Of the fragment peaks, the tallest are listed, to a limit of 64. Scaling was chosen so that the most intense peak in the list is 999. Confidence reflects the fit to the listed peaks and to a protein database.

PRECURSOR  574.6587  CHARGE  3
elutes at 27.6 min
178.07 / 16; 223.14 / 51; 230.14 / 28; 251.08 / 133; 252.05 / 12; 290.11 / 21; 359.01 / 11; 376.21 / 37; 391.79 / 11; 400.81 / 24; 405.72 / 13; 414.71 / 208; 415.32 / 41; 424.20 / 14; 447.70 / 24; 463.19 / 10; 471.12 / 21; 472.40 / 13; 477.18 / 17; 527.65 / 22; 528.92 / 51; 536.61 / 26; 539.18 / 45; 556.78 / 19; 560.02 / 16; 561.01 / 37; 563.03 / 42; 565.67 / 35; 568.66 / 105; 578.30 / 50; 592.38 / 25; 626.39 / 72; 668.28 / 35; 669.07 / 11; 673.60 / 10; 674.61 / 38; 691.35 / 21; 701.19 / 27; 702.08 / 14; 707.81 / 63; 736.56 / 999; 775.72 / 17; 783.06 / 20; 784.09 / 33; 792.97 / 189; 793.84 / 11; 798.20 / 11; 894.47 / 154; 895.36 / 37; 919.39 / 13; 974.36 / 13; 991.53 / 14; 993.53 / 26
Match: HLGYK(+229.16)PEEYK(+229.16) (prob. 99%)
Formula: C75[13C]8H126N16[15N]2O21
Cleavages seen: 8 of 9
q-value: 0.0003
Neutral mass: 1720.954 Da
What each peak is: 376.21 (y1) | 539.18 (y2) | 668.28 (y3) | 894.47 (y5) | 447.70 (y5++) | 626.39 (y6++) | 707.81 (y7++) | 736.56 (y8++) | 792.97 (y9++) | 251.08 (b2) | 471.12 (b4) | 414.71 (b5++) | 527.65 (b7++) | 592.38 (b8++) | 290.11 (b3-H2O) | 223.14 (a2) | 568.66 (parent-H2O+++) | 895.36 (y5 isotope)

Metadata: In terms of species, the sample is from Homo sapiens. Proteins were subjected to digestion with trypsin. For these measurements the instrument was Orbitrap Fusion and fragmentation was done by CID. The fragment scans are low resolution (about ±0.5 m/z).